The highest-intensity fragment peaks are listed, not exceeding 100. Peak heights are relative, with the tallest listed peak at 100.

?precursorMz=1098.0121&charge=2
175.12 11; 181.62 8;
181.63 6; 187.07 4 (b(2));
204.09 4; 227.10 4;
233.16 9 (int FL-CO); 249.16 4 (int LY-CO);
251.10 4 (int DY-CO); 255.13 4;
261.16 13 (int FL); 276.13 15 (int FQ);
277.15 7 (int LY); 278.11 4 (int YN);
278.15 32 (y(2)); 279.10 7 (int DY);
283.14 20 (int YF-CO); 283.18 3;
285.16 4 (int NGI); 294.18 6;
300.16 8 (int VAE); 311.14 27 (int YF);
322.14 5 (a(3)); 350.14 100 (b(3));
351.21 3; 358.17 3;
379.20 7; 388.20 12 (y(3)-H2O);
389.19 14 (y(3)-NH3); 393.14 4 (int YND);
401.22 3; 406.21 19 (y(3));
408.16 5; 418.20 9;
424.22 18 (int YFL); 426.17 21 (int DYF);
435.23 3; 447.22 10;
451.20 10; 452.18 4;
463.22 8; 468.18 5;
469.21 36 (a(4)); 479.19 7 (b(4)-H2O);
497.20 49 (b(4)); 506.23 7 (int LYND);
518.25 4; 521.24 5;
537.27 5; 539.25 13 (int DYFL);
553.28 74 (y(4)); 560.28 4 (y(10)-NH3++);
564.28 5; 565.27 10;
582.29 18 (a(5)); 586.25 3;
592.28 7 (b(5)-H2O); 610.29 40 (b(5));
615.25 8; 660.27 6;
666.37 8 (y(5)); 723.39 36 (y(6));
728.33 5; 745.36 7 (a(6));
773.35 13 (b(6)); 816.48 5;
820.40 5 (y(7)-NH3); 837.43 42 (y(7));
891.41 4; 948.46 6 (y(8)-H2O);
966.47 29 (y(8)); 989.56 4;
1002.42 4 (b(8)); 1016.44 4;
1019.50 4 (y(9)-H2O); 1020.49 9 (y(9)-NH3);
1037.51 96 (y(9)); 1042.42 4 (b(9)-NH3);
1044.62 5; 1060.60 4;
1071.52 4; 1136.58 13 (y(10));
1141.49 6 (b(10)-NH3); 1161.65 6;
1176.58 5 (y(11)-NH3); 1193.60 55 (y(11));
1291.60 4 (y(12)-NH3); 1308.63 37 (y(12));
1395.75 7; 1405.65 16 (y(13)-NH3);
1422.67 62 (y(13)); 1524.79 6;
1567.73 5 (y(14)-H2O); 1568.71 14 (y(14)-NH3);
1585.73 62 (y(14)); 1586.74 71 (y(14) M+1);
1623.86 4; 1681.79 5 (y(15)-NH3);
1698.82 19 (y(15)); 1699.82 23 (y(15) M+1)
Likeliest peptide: ADYFLYNDGVAENGIFQMK
Confidence: 99%
Alternatives: none
PTMs: none | Intensity explained: 85% | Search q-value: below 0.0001 | Neutral mass: 2194.010 Da

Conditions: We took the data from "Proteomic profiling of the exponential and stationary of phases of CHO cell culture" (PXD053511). Derived from Cricetulus griseus. Recorded for this sample: strain: CHO-K1GS (non-antibody producing); material: cell pellet; medium: CD FortiCHO with 4 mM L-glutamine; treatment: cycloheximide before harvest; dose: 100 µg/ml for 5 min; time: 96 h (exponential phase). For digestion, trypsin was used. Data were collected with HCD fragmentation on Orbitrap Eclipse.